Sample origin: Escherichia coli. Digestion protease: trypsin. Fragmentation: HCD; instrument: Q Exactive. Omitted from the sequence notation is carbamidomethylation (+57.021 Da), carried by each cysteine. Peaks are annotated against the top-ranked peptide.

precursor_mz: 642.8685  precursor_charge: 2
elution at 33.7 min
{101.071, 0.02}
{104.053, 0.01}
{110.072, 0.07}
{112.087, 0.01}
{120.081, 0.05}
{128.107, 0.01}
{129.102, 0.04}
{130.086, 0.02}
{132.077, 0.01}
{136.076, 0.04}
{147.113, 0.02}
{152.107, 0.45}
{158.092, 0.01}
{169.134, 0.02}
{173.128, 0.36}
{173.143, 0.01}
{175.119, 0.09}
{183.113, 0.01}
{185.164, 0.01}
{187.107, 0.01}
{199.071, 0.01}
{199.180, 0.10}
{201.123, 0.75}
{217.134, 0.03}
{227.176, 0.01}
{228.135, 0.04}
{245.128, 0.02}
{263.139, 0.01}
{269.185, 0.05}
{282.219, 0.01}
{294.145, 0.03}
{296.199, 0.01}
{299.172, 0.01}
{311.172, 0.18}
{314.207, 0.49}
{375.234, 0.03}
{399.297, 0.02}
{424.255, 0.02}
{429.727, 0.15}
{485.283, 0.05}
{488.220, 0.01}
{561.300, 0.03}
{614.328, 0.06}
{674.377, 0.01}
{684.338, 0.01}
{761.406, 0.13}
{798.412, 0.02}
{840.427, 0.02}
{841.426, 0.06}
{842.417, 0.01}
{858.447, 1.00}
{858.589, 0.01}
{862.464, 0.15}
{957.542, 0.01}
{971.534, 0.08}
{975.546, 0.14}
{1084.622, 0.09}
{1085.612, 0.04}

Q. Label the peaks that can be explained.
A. {"175.119": "y1+ +R", "485.283": "y3+ +NK[Crotonyl]", "614.328": "y4+ +E", "858.447": "y6+ +PF", "429.727": "y6++", "971.534": "y7+ +I", "1084.622": "y8+ +L", "201.123": "b2+ +TV", "314.207": "b3+ +L", "158.092": "y1-NH3+", "841.426": "y6-NH3+", "183.113": "b2-H2O+", "296.199": "b3-H2O+", "173.128": "a2+", "199.180": "int LI-CO", "217.134": "int PF-CO", "227.176": "int LI", "245.128": "int PF", "311.172": "int NK[Crotonyl]", "684.338": "int PFENK[Crotonyl]", "112.087": "R-NH3 immonium", "120.081": "F immonium"}

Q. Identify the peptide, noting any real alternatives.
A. TVLIPFENK[Crotonyl]R
Conf.: 0.99

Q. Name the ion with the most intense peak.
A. m/z 858.447 is labelled y6+, which refers to the last 6 residues (PFENKR), charge 1+.